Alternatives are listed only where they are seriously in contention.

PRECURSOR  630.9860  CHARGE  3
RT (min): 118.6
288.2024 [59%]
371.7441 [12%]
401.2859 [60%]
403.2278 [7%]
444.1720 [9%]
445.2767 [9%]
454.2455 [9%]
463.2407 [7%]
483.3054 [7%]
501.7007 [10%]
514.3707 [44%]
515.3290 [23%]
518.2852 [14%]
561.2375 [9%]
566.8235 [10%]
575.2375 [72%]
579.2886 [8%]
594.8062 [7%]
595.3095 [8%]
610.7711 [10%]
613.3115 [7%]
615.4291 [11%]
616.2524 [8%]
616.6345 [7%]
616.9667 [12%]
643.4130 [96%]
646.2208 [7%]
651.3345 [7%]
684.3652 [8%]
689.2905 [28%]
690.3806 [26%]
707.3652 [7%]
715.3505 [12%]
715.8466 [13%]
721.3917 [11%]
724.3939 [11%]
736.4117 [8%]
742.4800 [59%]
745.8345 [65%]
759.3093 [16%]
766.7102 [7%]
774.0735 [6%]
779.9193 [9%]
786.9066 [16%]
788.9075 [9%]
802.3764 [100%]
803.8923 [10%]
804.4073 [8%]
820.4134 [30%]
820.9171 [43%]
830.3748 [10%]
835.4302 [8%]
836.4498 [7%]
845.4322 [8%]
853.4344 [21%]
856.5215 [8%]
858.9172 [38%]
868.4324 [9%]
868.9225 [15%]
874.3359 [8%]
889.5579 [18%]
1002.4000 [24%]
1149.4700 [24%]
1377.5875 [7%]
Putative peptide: NAEESDIDQFVELILR (near certain, 99%)
Modified residues: none; Molecular formula: C82H131N21O30; Calculated monoisotopic mass: 1889.9371 Da; Precursor error: -0.5 ppm; Matched intensity: 40%; Cleavages seen: 11 of 15; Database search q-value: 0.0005; Stretches of unproven order: N1-A2, S5-I7, L15-R16
Peak identities: y5 = 643.4130; y3 = 401.2859; y6 = 742.4800; y2 = 288.2024; y4 = 514.3707; b10 = 1149.4700; b9 = 1002.4000; y14++ = 853.4344; y7 = 889.5579; b7 = 759.3093; y6++ = 371.7441; y12++ = 724.3939; y9++ = 566.8235; y7++ = 445.2767; y13++ = 788.9075; b4 = 444.1720; b8 = 874.3359; b12 = 1377.5875

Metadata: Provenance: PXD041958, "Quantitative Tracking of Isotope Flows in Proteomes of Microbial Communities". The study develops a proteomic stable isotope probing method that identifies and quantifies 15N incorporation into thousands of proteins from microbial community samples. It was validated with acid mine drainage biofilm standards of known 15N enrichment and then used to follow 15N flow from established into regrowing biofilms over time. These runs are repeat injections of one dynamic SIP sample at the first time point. Sample conditions: organism: acid mine drainage microbial community; material: biofilm; time: time point 0; setting: laboratory bioreactor, 40 °C, aerobic. The protein sample was treated with trypsin for digestion. Instrument and fragmentation method: LTQ Orbitrap Velos, CID.